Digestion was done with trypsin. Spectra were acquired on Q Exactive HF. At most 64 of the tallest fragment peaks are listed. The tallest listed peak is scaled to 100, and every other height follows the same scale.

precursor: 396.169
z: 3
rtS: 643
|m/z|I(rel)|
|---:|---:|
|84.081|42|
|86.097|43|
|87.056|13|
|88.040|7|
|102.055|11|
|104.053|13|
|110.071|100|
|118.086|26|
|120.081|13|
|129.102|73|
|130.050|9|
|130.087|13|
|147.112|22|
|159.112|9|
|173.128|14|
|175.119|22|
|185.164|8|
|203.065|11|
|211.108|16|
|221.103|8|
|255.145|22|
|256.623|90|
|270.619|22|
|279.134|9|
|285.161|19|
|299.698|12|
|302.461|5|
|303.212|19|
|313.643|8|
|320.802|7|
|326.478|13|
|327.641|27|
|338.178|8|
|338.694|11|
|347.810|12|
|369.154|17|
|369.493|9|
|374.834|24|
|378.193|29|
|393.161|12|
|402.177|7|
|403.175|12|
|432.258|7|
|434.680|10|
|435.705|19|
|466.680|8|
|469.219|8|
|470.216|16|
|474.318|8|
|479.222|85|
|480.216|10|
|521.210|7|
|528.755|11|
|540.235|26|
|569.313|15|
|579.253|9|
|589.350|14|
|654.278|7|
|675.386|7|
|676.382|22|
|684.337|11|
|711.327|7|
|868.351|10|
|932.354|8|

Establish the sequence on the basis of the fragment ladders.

The precursor appears at m/z 396.169 with charge 3+; its neutral mass is 1185.485 Da.

y ladder (C-terminus first), start = water + proton (19.018):
y1 118.086: +99.068 = V
y2 255.145: +137.059 = H
y3 402.177: +147.032 = M(+15.99)
MH+ minus the last y ion: 784.32 = an unresolved gap

Take a proton (1.007) as the start and read the b series from the N-terminus:
b(n) 403.175: +402.168 = an unresolved gap
b(n) 540.235: +137.060 = H
b(n) 654.278: +114.043 = N
b(n) 932.354: +278.076 = possibly D + Y, or M + M(+15.99) (order not shown)
Interval from the last b ion to the full peptide (MH+ less H2O): 236.13 = possibly H + V (order not shown)

The complement of y 402.177 lies 131.04 from b 654.278: M

That gives <402.168>HNMM[+15.9949]HV; these steps do not settle the rest.

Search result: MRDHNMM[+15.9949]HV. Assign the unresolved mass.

MRD weighs 402.169, for the gap of 402.168.
The whole peptide comes to 1185.484 Da, against 1185.485 measured.

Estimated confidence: 95%
Assignments:
87.056,immonium N
88.040,immonium D
104.053,immonium M
110.071,immonium H
118.086,y1
255.145,y2
270.619,b4^2
327.641,b5^2
374.834,precursor-64^3
393.161,b6^2
402.177,y3
403.175,b3
466.680,b7^2
469.219,y4-64
540.235,b4
654.278,b5
868.351,b7-64
932.354,b7